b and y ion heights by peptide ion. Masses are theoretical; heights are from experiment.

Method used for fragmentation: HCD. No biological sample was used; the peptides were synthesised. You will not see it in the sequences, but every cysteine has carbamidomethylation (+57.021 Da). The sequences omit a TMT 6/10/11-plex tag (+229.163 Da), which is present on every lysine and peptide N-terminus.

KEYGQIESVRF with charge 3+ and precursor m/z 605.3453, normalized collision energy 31
166.09 12 y1
294.22 15 b1++
322.19 4 y2
358.74 62 b2++
421.26 4 y3
440.27 33 b3++
468.78 20 b4++
508.29 41 y4
532.81 100 b5++
587.43 3 b1
589.35 71 b6++
637.33 26 y5
653.87 99 b7++
697.39 69 b8++
716.47 2 b2
746.92 21 b9++
750.41 19 y6
935.49 20 y8
1064.61 3 b5
1098.56 21 y9
1227.60 11 y10